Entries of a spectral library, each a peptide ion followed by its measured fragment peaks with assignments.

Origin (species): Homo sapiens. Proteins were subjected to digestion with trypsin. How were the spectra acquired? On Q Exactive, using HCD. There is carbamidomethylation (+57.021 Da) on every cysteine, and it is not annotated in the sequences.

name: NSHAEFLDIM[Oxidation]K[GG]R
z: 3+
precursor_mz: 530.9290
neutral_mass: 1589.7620
productMz: [120.0813, 686.2909, 564.2941, 539.2224, 500.2951, 728.4073, 110.0719, 175.1193, 417.2579, 613.3799, 792.4041, 201.1236, 339.1417, 129.1027, 187.1445, 410.1791, 209.1036, 914.4015, 136.0761, 677.3777, 115.0508, 507.2724, 229.1187, 658.2963, 329.6512, 310.6817, 339.1919, 147.1132, 303.1205, 321.1325, 669.2650, 338.1472, 174.0877, 133.0865, 307.1936, 217.8124, 215.1392, 217.8259, 360.2360, 130.0868, 668.2780, 199.1808, 485.2156, 713.3271, 102.0556, 522.1938, 207.1131, 443.2731, 271.1409, 799.3752, 233.1649, 282.1702, 260.1972, 141.1026, 321.7129, 320.1353, 735.3833, 225.0983, 671.3842, 556.3585, 386.1931, 197.1287, 510.3400, 143.1182, 180.1021, 254.1389, 291.1200, 521.2117, 169.0859, 473.2709, 483.2672, 511.2280, 201.0869, 377.6812, 181.1083, 327.2020, 169.1338, 368.7585, 710.3943, 101.0716, 572.2488, 302.4060, 278.6821, 189.1599, 171.1495, 171.1129, 129.0663, 183.1130, 376.1871, 425.1789, 261.1593, 563.3334, 158.0924, 241.1068, 268.1288, 173.1287, 322.1146, 717.3729, 173.0924, 641.2715]
intensity: [100.0, 75.0, 67.4, 66.7, 65.5, 57.2, 55.3, 52.2, 45.9, 41.2, 39.8, 38.1, 33.8, 33.5, 32.5, 31.3, 30.6, 26.2, 26.0, 23.8, 23.0, 21.6, 21.0, 20.6, 20.3, 18.5, 16.4, 15.7, 13.5, 13.2, 12.7, 12.6, 11.8, 11.8, 11.3, 11.2, 11.2, 11.1, 10.9, 10.8, 10.8, 10.7, 10.7, 10.6, 10.4, 10.1, 10.1, 10.1, 9.7, 9.7, 9.6, 9.4, 9.0, 8.5, 8.5, 8.2, 8.1, 7.9, 7.7, 7.6, 7.4, 7.3, 7.2, 7.0, 6.9, 6.9, 6.9, 6.7, 6.7, 6.4, 6.3, 6.2, 6.2, 6.2, 6.1, 6.1, 6.0, 5.8, 5.8, 5.7, 5.6, 5.6, 5.6, 5.6, 5.5, 5.5, 5.3, 5.2, 5.0, 5.0, 5.0, 5.0, 5.0, 4.8, 4.8, 4.8, 4.8, 4.7, 4.6, 4.6]
label: ["immonium F", "b(6)", "y(3)", "b(5)", "y(3)-CH4SO", "y(5)-CH4SO", "immonium H", "y(1)", "y(2)", "y(4)-CH4SO", "y(5)", "internal LD-CO", "b(3)", null, null, "b(4)", "internal HA", "b(8)", null, "y(4)", null, null, "internal LD", "a(6)", null, null, "y(4)++", null, null, "b(3)-H2O", "b(6)-NH3", "internal HAE", "a(2)", null, "y(4)-CH4SO++", null, null, null, null, null, "b(6)-H2O", null, "internal HAEF", null, "immonium E", "b(5)-NH3", null, null, null, "b(7)", "internal FL-CO", null, null, null, null, "internal HAE-H2O", null, "internal SH", null, null, null, null, null, null, null, null, null, "b(5)-H2O", null, null, null, "a(5)", "internal AE", null, "internal HA-CO", null, null, null, null, null, null, null, null, null, null, null, null, null, "internal FLD", "internal SHAE", "internal FL", null, "y(1)-NH3", null, null, null, "b(3)-NH3", null, "internal AE-CO", null]
Confidence: 99%

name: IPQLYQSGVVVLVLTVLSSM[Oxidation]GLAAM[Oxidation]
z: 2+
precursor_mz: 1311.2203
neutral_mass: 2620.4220
productMz: [649.3815, 592.8387, 698.9156, 796.9753, 846.5129, 237.0906, 166.0536, 1184.6705, 339.2034, 308.1284, 1085.5994, 543.3040, 226.1191, 296.1975, 1297.7577, 478.2341, 502.2671, 743.4092, 986.5331, 972.5203, 563.2513, 1071.5862, 120.0814, 318.1485, 242.1503, 313.1877, 492.2137, 201.1233, 755.4608, 805.9778, 1397.8260, 630.3259, 159.0921, 101.0717, 460.2243, 545.2402, 799.3353, 409.2816, 377.1853, 712.3010, 476.2189, 136.0762, 474.2022, 452.2875, 873.4481, 421.2120, 110.0720, 615.3507, 379.1291, 1396.8149, 456.1916, 458.2086, 213.1599, 205.0643, 625.2712, 605.2974, 173.0923, 405.1806, 912.4224, 508.3511, 183.1493, 616.2766, 529.2460, 129.1027, 315.1303, 292.0967, 464.2187, 577.3010, 658.3262, 634.2873, 676.3343, 211.1445, 389.1862, 259.1696, 302.3943, 830.4442, 387.1694, 302.4142, 235.0754, 454.2303, 175.1192, 547.2557, 527.2286, 448.2229, 607.4192, 535.2546, 474.2726, 325.1870, 290.1545, 958.5399, 526.3602, 1167.6451, 1283.7397, 244.1297, 184.0735, 197.1288, 292.1298, 424.2923, 228.1345, 361.1186]
intensity: [100.0, 98.4, 92.5, 88.2, 78.9, 75.1, 74.7, 64.4, 56.0, 53.0, 48.2, 45.3, 40.7, 39.6, 32.1, 31.1, 30.3, 29.3, 29.0, 27.2, 26.5, 26.1, 25.9, 25.4, 23.9, 23.0, 22.2, 21.9, 21.4, 21.4, 20.6, 20.4, 19.3, 18.3, 17.8, 17.6, 16.9, 16.5, 16.1, 16.0, 16.0, 15.8, 15.6, 15.6, 14.9, 14.8, 14.7, 14.7, 14.7, 14.6, 14.4, 14.2, 14.1, 13.8, 13.6, 13.4, 13.3, 13.3, 12.9, 12.8, 12.7, 12.7, 12.7, 12.4, 11.9, 11.6, 11.6, 11.1, 10.9, 10.7, 10.6, 10.4, 10.2, 10.1, 10.1, 10.0, 10.0, 9.9, 9.5, 9.3, 9.1, 9.1, 9.0, 9.0, 8.9, 8.8, 8.8, 8.6, 8.5, 8.4, 8.2, 8.1, 8.1, 8.1, 8.0, 8.0, 7.9, 7.9, 7.9, 7.9]
label: [null, null, null, null, null, "y(2)", "y(1)", "b(11)", "b(3)", "y(3)", "b(10)", null, null, null, "b(12)", "y(5)", "internal PQLY", "b(6)", "b(9)", null, null, null, null, "internal M[Oxidation]GL", "internal GLA", "internal GLAA", null, null, null, null, "b(13) M+1", "internal PQLYQ", null, "immonium Q", null, null, "y(8)", null, null, "y(7)", null, "immonium Y", null, "b(4)", null, "y(4)", null, "b(5)", "internal SSM[Oxidation]G", "b(13)", null, null, null, null, "y(6)", null, "y(2)-CH4SO", "internal SM[Oxidation]GL", "y(9)", null, "a(2)", null, null, null, null, "internal SM[Oxidation]G", null, null, null, null, null, "b(2)", "internal M[Oxidation]GLA", null, null, "b(7)", null, null, null, null, null, null, null, null, null, null, null, null, null, "a(9)", null, "b(11)-NH3", null, "y(3)-CH4SO", null, null, null, "a(4)", null, null]
Confidence: 98%

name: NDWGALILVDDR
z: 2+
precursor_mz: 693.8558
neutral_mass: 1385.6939
productMz: [136.0762, 110.0720, 159.0921, 120.0814, 290.1463, 971.5549, 175.1193, 183.1496, 670.3327, 156.0772, 730.4120, 617.3267, 230.0776, 843.4944, 500.2262, 766.4363, 129.1028, 833.3981, 147.1129, 253.1439, 235.1331, 225.0989, 976.5743, 143.1183, 133.0865, 416.1574, 226.1188, 552.3052, 587.2936, 207.1384, 202.0826, 258.1453, 504.2426, 294.1818, 914.5328, 389.2405, 488.7910, 133.0434, 211.1443, 215.1391, 405.1746, 305.1361, 155.0819, 171.1131, 312.1920, 431.2046, 101.0716, 130.0868, 184.0719, 353.1577, 201.1238, 277.1551, 276.1551, 130.0658, 315.1467, 378.2027, 473.1803, 102.0558, 613.3140, 119.0499, 242.1505, 267.1098, 276.1362, 1157.6381, 297.1932, 193.0976, 249.1603, 665.3923, 472.2330, 335.1469, 228.1349, 302.4122, 199.1808, 805.3998, 652.3181, 216.0983, 229.1185, 127.0870, 183.1130, 600.3487, 425.2768, 123.0809, 325.1879, 227.1753, 251.1504, 527.1887, 219.1495, 266.1249, 225.1485, 240.1346, 879.5217, 491.2874, 159.1132, 173.1286, 456.1529, 187.1082, 544.2183, 185.0560, 187.1445, 686.3631]
intensity: [100.0, 48.4, 41.6, 30.6, 27.6, 25.3, 23.9, 20.0, 19.2, 17.7, 17.4, 17.2, 14.9, 14.6, 14.1, 14.0, 13.9, 12.0, 11.4, 11.0, 10.3, 10.2, 10.2, 9.1, 9.1, 9.0, 8.4, 8.3, 8.2, 7.9, 7.9, 7.7, 7.6, 7.5, 7.4, 7.2, 7.1, 7.0, 6.9, 6.8, 6.6, 6.5, 6.3, 5.9, 5.9, 5.7, 5.7, 5.6, 5.5, 5.5, 5.2, 5.2, 5.2, 5.0, 4.9, 4.9, 4.9, 4.9, 4.9, 4.9, 4.8, 4.8, 4.6, 4.4, 4.4, 4.3, 4.3, 4.2, 4.2, 4.1, 4.1, 3.9, 3.9, 3.9, 3.9, 3.9, 3.8, 3.6, 3.5, 3.5, 3.5, 3.4, 3.4, 3.4, 3.4, 3.3, 3.3, 3.3, 3.2, 3.2, 3.2, 3.1, 3.1, 3.1, 3.0, 3.0, 3.0, 2.9, 2.9, 2.9]
label: [null, null, "immonium W", null, "y(2)", "y(9)", "y(1)", null, null, null, "y(6)", "y(5)", "b(2)", "y(7)", null, null, null, null, null, null, null, null, null, null, null, "b(3)", null, null, null, null, "a(2)", null, "y(4)", null, "y(8)", null, null, null, null, null, "y(3)", null, null, null, null, null, null, null, null, null, null, null, null, null, "internal WGA", null, "b(4)", null, null, null, "internal GAL", null, null, "y(10)", null, null, null, null, null, null, null, null, null, null, null, null, null, null, null, null, null, null, null, null, null, "b(5)-NH3", null, null, null, null, null, null, null, null, "b(4)-NH3", null, "b(5)", null, null, null]
Confidence: 99%